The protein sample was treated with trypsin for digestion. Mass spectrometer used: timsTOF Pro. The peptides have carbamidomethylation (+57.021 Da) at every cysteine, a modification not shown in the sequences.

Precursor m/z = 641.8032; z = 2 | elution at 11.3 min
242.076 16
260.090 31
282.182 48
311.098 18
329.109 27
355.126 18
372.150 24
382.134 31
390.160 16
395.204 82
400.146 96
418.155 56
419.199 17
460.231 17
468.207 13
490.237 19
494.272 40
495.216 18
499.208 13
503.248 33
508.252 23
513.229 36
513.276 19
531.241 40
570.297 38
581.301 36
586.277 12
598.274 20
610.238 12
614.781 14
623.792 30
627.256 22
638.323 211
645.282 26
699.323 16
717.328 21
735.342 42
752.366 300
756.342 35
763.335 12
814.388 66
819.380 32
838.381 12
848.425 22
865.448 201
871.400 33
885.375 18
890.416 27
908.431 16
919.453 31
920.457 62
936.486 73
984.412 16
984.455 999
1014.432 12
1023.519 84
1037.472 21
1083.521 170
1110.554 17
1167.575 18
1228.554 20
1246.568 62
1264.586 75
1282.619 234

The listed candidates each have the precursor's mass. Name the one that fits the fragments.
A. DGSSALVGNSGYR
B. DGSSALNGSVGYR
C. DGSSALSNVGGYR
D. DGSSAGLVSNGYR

DGSSALNGSVGYR (B).

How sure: 99%
Assignments: y(7) = 752.37 | y(6) = 638.32 | y(8) = 865.45 | b(5)-H2O = 400.15 | y(10) = 1023.52 | y(3) = 395.20 | y(9) = 936.49 | b(5) = 418.16 | y(7)-NH3 = 735.34 | y(4) = 494.27 | b(6) = 531.24 | y(5) = 581.30 | b(6)-H2O = 513.23 | a(6) = 503.25 | b(3) = 260.09 | y(9)-NH3 = 919.45 | b(4)-H2O = 329.11 | b(7) = 645.28 | y(8)-NH3 = 848.43 | y(12) = 1167.58 | y(11) = 1110.55 | y(9)-NH3²⁺ = 460.23 | a(5) = 390.16 | b(3)-H2O = 242.08
Probably co-isolated: HPVSSPMTAEEGTAFHHS, 3+, precursor 641.29. Ions: b(5) = 508.25 | y(5) = 598.27 | y(6) = 699.32 | y(7) = 756.34 | b(9) = 908.43 | y(9) = 1014.43 | b(10) = 1037.47